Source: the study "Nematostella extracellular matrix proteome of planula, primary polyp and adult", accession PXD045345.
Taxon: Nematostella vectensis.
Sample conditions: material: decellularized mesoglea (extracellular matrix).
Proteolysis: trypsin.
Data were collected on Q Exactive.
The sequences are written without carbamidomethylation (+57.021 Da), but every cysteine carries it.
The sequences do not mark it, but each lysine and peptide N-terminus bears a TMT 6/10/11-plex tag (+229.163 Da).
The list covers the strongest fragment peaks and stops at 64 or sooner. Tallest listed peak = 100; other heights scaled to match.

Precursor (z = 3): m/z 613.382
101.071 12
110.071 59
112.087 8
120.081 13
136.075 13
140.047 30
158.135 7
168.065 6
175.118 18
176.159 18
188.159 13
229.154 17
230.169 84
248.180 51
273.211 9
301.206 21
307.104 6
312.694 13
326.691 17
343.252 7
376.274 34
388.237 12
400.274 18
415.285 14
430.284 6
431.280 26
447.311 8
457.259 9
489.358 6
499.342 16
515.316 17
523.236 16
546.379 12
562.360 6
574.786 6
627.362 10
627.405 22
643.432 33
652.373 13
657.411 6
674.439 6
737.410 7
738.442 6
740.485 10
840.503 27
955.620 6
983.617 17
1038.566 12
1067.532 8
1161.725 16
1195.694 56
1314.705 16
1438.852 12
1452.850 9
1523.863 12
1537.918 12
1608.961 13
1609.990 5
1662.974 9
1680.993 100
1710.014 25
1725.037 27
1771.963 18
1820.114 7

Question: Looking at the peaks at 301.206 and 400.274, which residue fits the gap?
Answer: Observed 99.068, residue mass 99.068, matched to valine (V).

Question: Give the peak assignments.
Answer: 101.07 (Imm-Q), 112.09 (Imm-R-NH3), 229.15 (y2+), 230.17 (whole tag), 273.21 (a1+), 301.21 (b1+), 400.27 (b2+), 499.34 (b3+), 627.36 (PDGK internal), 627.41 (b4+), 643.43 (y4+), 740.49 (b5+), 955.62 (a7+), 983.62 (b7+), 1195.69 (b9+), 1438.85 (y11+), 1537.92 (y12+)

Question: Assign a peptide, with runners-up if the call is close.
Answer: AVVQISRPDGKPL
Probability correct: 99%

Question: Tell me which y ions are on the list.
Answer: y2, y4, y11 and y12.